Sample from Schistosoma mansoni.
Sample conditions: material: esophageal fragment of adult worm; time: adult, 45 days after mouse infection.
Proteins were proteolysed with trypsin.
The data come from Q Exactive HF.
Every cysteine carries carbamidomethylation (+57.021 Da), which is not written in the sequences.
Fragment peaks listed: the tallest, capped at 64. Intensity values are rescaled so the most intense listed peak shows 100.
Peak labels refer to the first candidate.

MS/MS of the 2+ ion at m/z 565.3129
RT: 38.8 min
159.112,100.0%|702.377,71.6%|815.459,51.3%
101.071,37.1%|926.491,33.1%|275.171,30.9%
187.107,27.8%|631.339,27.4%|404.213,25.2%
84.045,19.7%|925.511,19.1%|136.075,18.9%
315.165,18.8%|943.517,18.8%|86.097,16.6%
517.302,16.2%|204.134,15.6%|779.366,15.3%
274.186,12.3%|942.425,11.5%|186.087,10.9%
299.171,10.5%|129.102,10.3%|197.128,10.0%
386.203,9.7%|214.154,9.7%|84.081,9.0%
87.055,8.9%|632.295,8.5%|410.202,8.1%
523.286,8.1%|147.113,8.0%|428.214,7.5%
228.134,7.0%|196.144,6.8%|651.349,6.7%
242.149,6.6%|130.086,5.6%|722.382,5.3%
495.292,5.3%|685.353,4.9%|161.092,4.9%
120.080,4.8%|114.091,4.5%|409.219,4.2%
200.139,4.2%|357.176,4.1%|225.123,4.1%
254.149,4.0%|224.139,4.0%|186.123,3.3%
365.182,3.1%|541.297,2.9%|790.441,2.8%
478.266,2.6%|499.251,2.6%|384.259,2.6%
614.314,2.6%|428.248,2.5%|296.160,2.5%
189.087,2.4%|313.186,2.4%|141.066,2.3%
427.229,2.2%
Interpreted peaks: 147.113 [y(1) +K], 204.134 [y(2) +G], 275.171 [y(3) +A], 404.213 [y(4) +E], 517.302 [y(5) +I], 631.339 [y(6) +N], 702.377 [y(7) +A], 815.459 [y(8) +L], 943.517 [y(9) +Q], 187.107 [b(2) +SV], 315.165 [b(3) +Q], 428.248 [b(4) +L], 926.491 [b(9)], 129.102 [y(1)-H2O], 130.086 [y(1)-NH3], 186.123 [y(2)-H2O], 386.203 [y(4)-H2O], 614.314 [y(6)-NH3], 685.353 [y(7)-NH3], 925.511 [y(9)-H2O], 159.112 [a(2)], 186.087 [internal AN], 200.139 [internal VQ-CO], 214.154 [internal QL-CO], 228.134 [internal VQ], 242.149 [internal QL], 299.171 [internal LAN], 313.186 [internal QLA], 357.176 [internal NIE], 427.229 [internal QLAN], 428.214 [internal ANIE], 84.045 [imm E-H2O], 84.081 [imm K-NH3], 86.097 [imm L/I], 87.055 [imm N], 101.071 [imm Q]
Proposed peptide: SVQLANIEAGK
Estimated confidence: firm
PTMs: none; Calculated monoisotopic mass: 1128.6139 Da; Error: -2.3 ppm; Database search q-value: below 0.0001; Observed mass: 1128.611 Da; Stretches of unproven order: S1-V2